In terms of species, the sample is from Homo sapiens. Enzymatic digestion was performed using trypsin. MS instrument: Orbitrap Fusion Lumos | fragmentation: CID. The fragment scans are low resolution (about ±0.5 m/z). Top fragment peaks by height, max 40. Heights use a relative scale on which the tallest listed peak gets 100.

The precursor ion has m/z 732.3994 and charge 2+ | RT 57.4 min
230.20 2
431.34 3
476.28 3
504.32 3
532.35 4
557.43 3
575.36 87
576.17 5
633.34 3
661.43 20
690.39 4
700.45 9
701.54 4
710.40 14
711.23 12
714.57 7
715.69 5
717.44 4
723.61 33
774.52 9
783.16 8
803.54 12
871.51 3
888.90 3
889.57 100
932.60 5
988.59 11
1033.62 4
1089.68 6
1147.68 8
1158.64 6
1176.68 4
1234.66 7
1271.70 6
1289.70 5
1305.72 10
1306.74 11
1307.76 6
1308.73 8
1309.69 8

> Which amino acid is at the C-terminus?
The residue is arginine (R).

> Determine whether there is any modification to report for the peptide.
Reportable modification: yes; a TMT 6/10/11-plex tag on the N-terminus.

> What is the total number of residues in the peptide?
Peptide length = 11 residues.

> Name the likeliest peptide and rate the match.
1. (+229.16)-SNTEIDVTSLR (0.99)

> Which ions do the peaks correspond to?
m/z 889.57: b6
m/z 575.36: y5
m/z 723.61: parent-H2O++
m/z 661.43: b4
m/z 803.54: y7
m/z 988.59: b7
m/z 774.52: b5
m/z 1147.68: y10
m/z 1089.68: b8
m/z 1271.70: b10-H2O
m/z 1158.64: b9-H2O
m/z 932.60: y8
m/z 576.17: y5 iso1
m/z 1289.70: b10
m/z 1033.62: y9
m/z 1176.68: b9
m/z 690.39: y6
m/z 532.35: b3
m/z 476.28: y4
m/z 871.51: b6-H2O
m/z 431.34: b2
m/z 633.34: a4
m/z 504.32: a3
m/z 557.43: y5-H2O

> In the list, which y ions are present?
y4, y5, y6, y7, y8, y9 and y10.